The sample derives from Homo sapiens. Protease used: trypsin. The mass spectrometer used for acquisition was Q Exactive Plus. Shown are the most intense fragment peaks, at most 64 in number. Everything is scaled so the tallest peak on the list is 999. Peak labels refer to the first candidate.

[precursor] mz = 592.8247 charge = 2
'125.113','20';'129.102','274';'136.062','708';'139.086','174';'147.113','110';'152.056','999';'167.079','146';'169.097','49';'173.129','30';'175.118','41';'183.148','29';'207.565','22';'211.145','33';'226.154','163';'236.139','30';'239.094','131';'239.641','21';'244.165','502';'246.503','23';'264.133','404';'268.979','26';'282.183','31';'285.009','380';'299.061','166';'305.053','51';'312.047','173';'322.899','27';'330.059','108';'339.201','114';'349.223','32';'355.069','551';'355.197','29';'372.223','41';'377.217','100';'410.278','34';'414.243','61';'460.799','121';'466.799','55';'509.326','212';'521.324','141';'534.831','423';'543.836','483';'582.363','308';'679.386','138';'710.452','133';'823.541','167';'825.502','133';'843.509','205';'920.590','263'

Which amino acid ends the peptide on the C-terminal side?
Lysine (K).

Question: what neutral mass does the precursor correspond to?
1183.635 Da, i.e. (m/z − 1.00728) × 2.

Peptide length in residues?
10 residues long.

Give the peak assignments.
y1 (147.113), y2 (244.165), y3 (372.223), y5 (582.363), y6 (710.452), y7 (823.541), y8 (920.590), y8++ (460.799), y9++ (509.326), y1-H2O (129.102), y2-H2O (226.154), y3-NH3 (355.197), b2-H3PO4 (167.079), b3-H3PO4 (264.133), b4-H3PO4 (377.217), b8-H3PO4 (843.509), prec-H3PO4++ (543.836), internal PIQ (339.201)

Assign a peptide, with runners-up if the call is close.
S[Phospho]PPLKPIQPK (prob. 0.99)

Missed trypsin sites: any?
The peptide contains none.

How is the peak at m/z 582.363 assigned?
At m/z 582.363 the ion is y5, which denotes the last 5 residues (PIQPK), charge 1+.

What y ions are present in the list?
y1, y2, y3, y5, y6, y7, y8 and y9.